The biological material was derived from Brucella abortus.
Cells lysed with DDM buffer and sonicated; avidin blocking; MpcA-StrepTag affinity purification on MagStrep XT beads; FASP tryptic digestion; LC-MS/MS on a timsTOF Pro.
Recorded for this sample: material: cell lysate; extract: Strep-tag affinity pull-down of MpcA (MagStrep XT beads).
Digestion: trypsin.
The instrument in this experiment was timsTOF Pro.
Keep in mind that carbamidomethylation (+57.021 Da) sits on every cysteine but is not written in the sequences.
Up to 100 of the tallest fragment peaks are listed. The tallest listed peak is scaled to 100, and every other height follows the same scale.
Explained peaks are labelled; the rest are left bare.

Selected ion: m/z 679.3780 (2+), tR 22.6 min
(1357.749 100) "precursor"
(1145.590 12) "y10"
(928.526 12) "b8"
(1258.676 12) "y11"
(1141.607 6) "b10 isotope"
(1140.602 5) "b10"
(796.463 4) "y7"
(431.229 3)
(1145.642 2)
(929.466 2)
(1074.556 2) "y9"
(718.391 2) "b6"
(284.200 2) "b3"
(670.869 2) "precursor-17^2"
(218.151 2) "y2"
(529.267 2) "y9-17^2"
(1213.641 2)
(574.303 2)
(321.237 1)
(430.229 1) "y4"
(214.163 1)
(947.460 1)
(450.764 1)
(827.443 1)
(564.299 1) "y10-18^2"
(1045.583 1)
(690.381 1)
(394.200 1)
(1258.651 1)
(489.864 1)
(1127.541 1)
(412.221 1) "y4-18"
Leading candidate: VIAYDRPIPDAK
Estimated probability: 0.99
Elemental formula: C62H100N16O18 | Intensity explained: 87% | Bond coverage: 7 of 11 | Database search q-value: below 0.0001 | From protein: Hypothetical sugar ABC transporter periplasmic sugar-binding protein (BruAb2_0915, Q576Y3)